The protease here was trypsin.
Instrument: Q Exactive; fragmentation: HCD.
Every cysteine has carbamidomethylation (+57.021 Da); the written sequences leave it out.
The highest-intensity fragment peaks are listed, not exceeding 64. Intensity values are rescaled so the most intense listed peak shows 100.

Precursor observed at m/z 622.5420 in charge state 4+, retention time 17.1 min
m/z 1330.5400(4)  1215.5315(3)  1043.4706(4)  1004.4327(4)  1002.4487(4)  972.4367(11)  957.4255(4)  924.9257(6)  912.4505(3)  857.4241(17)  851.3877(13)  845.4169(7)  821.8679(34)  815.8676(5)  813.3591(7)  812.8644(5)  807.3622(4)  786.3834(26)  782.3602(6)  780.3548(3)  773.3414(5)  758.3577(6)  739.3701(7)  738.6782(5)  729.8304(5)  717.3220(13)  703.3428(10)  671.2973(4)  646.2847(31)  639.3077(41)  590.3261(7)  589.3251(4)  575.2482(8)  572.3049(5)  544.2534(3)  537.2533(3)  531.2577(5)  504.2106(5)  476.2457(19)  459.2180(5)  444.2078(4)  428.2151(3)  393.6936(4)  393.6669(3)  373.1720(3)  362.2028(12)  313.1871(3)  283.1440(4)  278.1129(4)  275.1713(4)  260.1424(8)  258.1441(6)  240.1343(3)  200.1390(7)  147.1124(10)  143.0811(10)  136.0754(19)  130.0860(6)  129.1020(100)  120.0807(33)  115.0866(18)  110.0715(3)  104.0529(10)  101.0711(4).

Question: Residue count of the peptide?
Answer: 22 residues.

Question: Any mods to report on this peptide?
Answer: Modifications to report: none.

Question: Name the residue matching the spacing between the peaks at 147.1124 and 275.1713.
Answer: The spacing of 128.0589 matches glutamine (Q), whose residue mass is 128.0586.

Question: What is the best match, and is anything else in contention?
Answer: AAMKEDAKPSKDNEDAFYNSQK
Est. probability: 0.99

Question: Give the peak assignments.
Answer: Imm-Q at 101.0711; Imm-M at 104.0529; a2 at 115.0866; Imm-F at 120.0807; y1-H2O at 129.1020; y1-NH3 at 130.0860; Imm-Y at 136.0754; b2 at 143.0811; y1 at 147.1124; internal AK at 200.1390; y2-NH3 at 258.1441; internal MK at 260.1424; y2 at 275.1713; internal YN at 278.1129; internal KPS at 313.1871; y3 at 362.2028; internal KED at 373.1720; y6++ at 393.6936; internal PSKD at 428.2151; internal KEDA at 444.2078; y4-NH3 at 459.2180; y4 at 476.2457; internal MKED at 504.2106; b5 at 531.2577; b15+++ at 544.2534; y5 at 639.3077; b6 at 646.2847; internal PSKDNE at 671.2973; b7 at 717.3220; y12++ at 729.8304; y19+++ at 738.6782; b14++ at 758.3577; y13++ at 773.3414; y20+++ at 782.3602; y6 at 786.3834; b15-NH3++ at 807.3622; y14-H2O++ at 812.8644; y14-NH3++ at 813.3591; b15++ at 815.8676; y14++ at 821.8679; b8 at 845.4169; b16++ at 851.3877; b17++ at 924.9257; y8 at 972.4367; y18++ at 1043.4706; y10 at 1215.5315; y11 at 1330.5400

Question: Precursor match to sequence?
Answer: Error +0.2 ppm vs. calculated m/z 622.5419.

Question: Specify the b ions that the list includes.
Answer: b2, b5, b6, b7, b8, b14, b15, b16 and b17.

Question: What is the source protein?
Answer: TBC1 domain family member 4 (TBC1D4, O60343), residues 180 to 201.

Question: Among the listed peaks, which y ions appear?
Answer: y1, y2, y3, y4, y5, y6, y8, y10, y11, y12, y13, y14, y18, y19 and y20.